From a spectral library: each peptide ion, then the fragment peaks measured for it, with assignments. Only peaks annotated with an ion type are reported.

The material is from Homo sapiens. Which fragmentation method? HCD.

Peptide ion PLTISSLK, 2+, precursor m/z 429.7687
129.102	8	y1-18
130.087	8	y1-17
147.113	14	y1
183.149	76	a2
187.144	7	int. LT-28
201.124	1	int. IS
211.144	23	b2
215.139	9	int. LT
260.197	8	y2
270.145	5	int. ISS-18
288.156	2	int. ISS
294.182	4	b3-18
302.171	3	int. TIS
312.192	8	b3
347.230	9	y3
389.201	4	int. TISS
407.265	2	b4-18
416.251	2	y4-18
420.763	14	precursor-18^2
434.261	24	y4
547.345	15	y5
581.330	3	b6-18
630.383	4	y6-18
648.393	100	y6
743.470	7	y7-18
761.477	52	y7
Estimated confidence: high

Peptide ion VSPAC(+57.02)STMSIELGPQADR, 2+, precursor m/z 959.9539
133.043	10	Imm-C(cam)
169.097	25	b2-18
175.119	29	y1
256.130	11	int. SPA
266.150	7	b3-18
290.146	10	y2
329.128	42	int. PAC(+57.02)
355.198	10	b4
361.184	10	y3
416.160	17	int. SPAC(+57.02)
515.230	7	b5
517.208	10	int. PAC(+57.02)ST
586.295	35	y5
643.316	100	y6
648.247	9	int. PAC(+57.02)STM
756.401	44	y7
857.898	8	y16-18^2
866.904	57	y16^2
885.443	63	y8
910.419	9	y17^2
998.528	37	y9
1085.559	81	y10
1216.600	46	y11
1317.648	31	y12
1404.680	41	y13
1564.713	23	y14
1635.751	9	y15
Estimated confidence: high

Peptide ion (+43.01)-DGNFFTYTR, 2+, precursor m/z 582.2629
120.082	54	Imm-F
131.046	28	a1
136.077	19	Imm-Y
159.041	43	b1
175.120	43	y1
216.063	13	b2
258.157	14	y2-18
259.141	19	y2-17
265.120	10	int. TY
276.167	15	y2
312.095	19	b3-18
330.106	26	b3
439.233	28	y3
477.176	21	b4
522.267	11	y4-18
540.280	98	y4
669.343	16	y5-18
687.350	100	y5
834.419	44	y6
988.461	15	y8-17
1005.484	17	y8
Estimated confidence: high

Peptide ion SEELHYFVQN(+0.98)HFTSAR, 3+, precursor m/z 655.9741
110.071	78	Imm-H
120.081	55	Imm-F
136.076	47	Imm-Y
175.119	48	y1
189.087	42	a2
217.082	77	b2
251.150	18	int. LH
273.134	22	int. HY-28
283.143	21	int. YF-28
301.129	28	int. HY
311.139	28	int. YF
333.189	20	y3
346.124	41	b3
359.685	49	y6^2
434.236	67	y4
581.304	100	y5
596.267	28	b5
718.363	70	y6
759.328	22	b6
833.390	50	y7
906.402	21	b7
961.440	21	y8
1207.584	26	y10
Estimated confidence: high